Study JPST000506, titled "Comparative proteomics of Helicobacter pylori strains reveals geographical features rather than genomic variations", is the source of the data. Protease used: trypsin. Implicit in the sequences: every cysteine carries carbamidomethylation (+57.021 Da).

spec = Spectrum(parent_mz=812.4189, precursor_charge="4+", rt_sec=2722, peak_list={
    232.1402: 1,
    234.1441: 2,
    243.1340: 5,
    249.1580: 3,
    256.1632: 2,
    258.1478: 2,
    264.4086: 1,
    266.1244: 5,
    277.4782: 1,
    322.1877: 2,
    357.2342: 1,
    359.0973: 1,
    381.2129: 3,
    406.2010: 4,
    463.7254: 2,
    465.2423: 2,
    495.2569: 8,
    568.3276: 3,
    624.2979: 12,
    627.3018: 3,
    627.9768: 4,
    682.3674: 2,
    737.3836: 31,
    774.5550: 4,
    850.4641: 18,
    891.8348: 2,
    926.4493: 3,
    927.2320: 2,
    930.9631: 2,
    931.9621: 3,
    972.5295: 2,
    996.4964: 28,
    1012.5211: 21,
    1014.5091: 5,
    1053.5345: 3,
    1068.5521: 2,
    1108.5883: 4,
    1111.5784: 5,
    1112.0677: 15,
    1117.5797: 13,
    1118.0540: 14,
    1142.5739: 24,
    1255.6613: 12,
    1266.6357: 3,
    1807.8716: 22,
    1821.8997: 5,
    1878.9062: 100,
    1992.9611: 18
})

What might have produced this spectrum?
HAIFVNEDAPNLRDTNAIIEYILENFSK
Estimated probability: 99%

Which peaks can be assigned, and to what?
- 234.1441: y2
- 243.1340: int IE
- 322.1877: b3
- 381.2129: y3
- 406.2010: int IEY
- 463.7254: b8++
- 495.2569: y4
- 568.3276: b5
- 624.2979: y5
- 682.3674: b6
- 737.3836: y6
- 850.4641: y7
- 926.4493: b8
- 930.9631: b17-H2O++
- 996.4964: b18++
- 1068.5521: y18-NH3++
- 1117.5797: b20++
- 1142.5739: y9
- 1255.6613: y10
- 1807.8716: b16
- 1878.9062: b17

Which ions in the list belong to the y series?
y2, y3, y4, y5, y6, y7, y9 and y10.

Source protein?
Uncharacterized protein HP_0396 (HP_0396, O25157, Helicobacter pylori), residues 391 to 418.

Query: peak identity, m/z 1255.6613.
m/z 1255.6613: y10, the last 10 residues (IEYILENFSK), charge 1+.